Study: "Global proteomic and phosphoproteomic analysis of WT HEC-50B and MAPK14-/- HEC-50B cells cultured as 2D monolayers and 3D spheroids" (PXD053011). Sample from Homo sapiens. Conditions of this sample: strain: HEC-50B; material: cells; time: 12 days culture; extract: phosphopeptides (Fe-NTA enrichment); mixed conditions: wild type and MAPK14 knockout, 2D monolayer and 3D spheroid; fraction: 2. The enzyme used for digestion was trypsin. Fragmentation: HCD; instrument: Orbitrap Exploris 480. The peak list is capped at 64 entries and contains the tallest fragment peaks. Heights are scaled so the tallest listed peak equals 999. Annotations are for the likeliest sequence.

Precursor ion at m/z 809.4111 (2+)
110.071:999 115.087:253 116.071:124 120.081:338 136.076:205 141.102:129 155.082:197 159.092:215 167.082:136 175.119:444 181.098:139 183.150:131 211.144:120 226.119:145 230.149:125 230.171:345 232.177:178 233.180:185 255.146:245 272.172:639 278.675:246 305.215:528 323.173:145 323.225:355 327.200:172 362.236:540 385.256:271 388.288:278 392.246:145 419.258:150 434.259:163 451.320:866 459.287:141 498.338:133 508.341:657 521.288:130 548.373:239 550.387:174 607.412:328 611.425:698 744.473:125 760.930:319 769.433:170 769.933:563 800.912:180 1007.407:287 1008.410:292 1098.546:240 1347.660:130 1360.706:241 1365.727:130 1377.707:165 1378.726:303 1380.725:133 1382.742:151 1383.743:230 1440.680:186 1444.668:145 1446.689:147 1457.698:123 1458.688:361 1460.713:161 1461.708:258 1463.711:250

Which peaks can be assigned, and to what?
136.076 imm Y
175.119 y1
255.146 y2-NH3
272.172 y2
305.215 intact tag
385.256 y3
392.246 b1
498.338 y4
521.288 b2
611.425 y5
1007.407 b6
1008.410 b6 isotope

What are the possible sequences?
(tmtpro)-SEGAY(ph)DIILPR
Confidence: very high

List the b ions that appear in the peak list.
b1, b2 and b6.